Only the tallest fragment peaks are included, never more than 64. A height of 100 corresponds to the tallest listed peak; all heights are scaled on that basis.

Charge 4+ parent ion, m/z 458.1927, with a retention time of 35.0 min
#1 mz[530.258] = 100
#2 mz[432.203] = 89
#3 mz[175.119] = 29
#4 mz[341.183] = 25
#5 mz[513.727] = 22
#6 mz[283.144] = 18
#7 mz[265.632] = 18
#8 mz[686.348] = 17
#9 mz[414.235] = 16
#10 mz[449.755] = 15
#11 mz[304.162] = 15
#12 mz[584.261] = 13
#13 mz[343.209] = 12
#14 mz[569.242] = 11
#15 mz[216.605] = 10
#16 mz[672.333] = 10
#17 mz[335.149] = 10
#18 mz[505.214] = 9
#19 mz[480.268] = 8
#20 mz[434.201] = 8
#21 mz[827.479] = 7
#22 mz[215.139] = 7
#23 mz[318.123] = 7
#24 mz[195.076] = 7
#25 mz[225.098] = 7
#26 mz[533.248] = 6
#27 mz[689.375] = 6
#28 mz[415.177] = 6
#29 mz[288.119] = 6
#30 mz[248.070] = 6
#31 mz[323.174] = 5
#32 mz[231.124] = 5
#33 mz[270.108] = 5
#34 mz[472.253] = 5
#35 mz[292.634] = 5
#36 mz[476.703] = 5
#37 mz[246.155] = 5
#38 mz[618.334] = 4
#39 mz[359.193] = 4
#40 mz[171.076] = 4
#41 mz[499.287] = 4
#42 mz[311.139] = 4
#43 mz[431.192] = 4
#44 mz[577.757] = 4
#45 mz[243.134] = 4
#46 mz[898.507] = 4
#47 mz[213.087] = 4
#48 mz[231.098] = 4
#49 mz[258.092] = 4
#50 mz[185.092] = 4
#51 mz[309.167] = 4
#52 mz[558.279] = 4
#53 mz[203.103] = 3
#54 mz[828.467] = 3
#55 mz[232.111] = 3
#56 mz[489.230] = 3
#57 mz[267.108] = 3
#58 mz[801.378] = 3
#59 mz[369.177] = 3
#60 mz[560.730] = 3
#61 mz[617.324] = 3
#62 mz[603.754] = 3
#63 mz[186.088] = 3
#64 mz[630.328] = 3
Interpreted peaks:
y1 +R: 175.119
y2 +C[Carbamidomethyl]: 335.149
y3 +P: 432.203
y3++: 216.605
y4 +T: 533.248
b2 +FY: 311.139
b7++: 476.703
b8++ +G: 505.214
b9++ +Q: 569.242
y2-NH3: 318.123
y3-NH3: 415.177
b4-H2O: 558.279
b9-NH3++: 560.730
a2: 283.144
Assignment: FYKHESC[Carbamidomethyl]GQC[Carbamidomethyl]TPC[Carbamidomethyl]R
How sure: firm
Mass error: -1.4 ppm; Share of listed intensity explained: 32%; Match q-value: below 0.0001; Protein match: NADH-quinone oxidoreductase subunit F (nuoF, Q5LPS2); Residues the ladder does not order: F1-Y2, K3-C7

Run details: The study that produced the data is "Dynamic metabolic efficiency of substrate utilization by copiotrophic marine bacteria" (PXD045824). Species in the dataset: Alteromonas macleodii and Ruegeria pomeroyi DSS-3. Experimental condition: strain: DSS-3; material: cells; medium: acetate. Digested with trypsin. Spectra from Orbitrap Fusion.